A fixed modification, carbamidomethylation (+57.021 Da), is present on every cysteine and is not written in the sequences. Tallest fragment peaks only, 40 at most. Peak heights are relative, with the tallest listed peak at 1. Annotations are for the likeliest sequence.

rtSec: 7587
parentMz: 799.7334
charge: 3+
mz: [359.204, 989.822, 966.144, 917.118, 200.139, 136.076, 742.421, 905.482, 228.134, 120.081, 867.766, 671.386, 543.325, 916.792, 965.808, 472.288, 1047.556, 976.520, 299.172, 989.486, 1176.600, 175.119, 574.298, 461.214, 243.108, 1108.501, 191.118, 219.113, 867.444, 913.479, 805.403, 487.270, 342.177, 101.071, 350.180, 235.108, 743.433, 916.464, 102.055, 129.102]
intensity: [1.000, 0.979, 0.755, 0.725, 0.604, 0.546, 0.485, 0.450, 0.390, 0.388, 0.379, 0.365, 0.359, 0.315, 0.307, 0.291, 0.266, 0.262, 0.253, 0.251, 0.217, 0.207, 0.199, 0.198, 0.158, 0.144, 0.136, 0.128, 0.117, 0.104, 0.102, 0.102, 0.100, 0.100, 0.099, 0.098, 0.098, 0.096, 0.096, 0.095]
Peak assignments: 175.119 is y1 +R | 359.204 is y3 +PS | 472.288 is y4 +I | 543.325 is y5 +A | 671.386 is y6 +Q | 742.421 is y7 +A | 905.482 is y8 +Y | 976.520 is y9 +A | 1047.556 is y10 +A | 1176.600 is y11 +E | 219.113 is b2 +AF | 461.214 is b4 +NQ | 574.298 is b5 +I | 1108.501 is b10 | 342.177 is y3-NH3 | 228.134 is y4-NH3^2 | 191.118 is a2 | 235.108 is int AY | 243.108 is int NQ | 299.172 is int QIG | 101.071 is Imm-Q | 102.055 is Imm-E | 120.081 is Imm-F | 136.076 is Imm-Y
Ranking:
1) AFNQIGGYEQLEAAYAQAIPSR (confidence 99%)
Mods: none | Share of listed intensity explained: 57% | Bonds covered: 14 of 21 | Protein match: Sodium/mannose cotransporter SLC5A10 (Slc5a10, Q5SWY8) | Residues: 214-235 | Protein's organism: Mus musculus | Measured neutral mass: 2396.178 Da

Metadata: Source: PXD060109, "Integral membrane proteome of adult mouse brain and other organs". The sample comes from Mus musculus. Experimental condition: genotype: wild type; material: kidney; extract: integral membrane fraction (carbonate-extracted); time: adult. Peptides were generated by digestion with trypsin.